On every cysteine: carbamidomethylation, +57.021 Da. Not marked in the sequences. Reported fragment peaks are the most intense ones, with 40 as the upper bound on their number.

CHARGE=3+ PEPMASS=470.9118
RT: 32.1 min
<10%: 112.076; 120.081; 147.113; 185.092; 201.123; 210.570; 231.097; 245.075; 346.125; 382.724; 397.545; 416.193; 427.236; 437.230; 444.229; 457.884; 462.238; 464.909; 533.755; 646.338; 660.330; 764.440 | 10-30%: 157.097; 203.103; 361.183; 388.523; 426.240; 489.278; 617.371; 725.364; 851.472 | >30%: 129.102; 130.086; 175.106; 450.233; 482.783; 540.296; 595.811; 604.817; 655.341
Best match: TTEDLSFKKGER
Match confidence: very strong, 99%
Not ruled out: none found
PTMs: none; Molecular formula: C60H99N17O22; Calculated mass: 1409.7151 Da; Precursor mass error: -1.1 ppm; Share of listed intensity explained: 69%; Protein match: Tyrosine-protein kinase Yes (YES1, P07947); Organism: Homo sapiens; Precursor neutral mass: 1409.714 Da; Residues whose order the peaks leave open: G10-R12
Fragment ions: 361.18 y3 +GER, 489.28 y4 +K, 617.37 y5 +K, 764.44 y6 +F, 382.72 y6++, 851.47 y7 +S, 426.24 y7++, 482.78 y8++ +L, 540.30 y9++ +D, 604.82 y10++ +E, 655.34 y11++ +T, 437.23 y11+++, 203.10 b2 +TT, 595.81 y10-H2O++, 646.34 y11-H2O++, 185.09 b2-H2O, 175.11 a2, 464.91 precursor-H2O+++, 201.12 internal-LS, 231.10 internal-TE, 245.08 internal-ED, 346.13 internal-TED, 120.08 F immonium

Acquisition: Sample organism: Homo sapiens. Recorded for this sample: material: cultured breast cancer cells. Proteolysis: trypsin. Acquired with HCD fragmentation.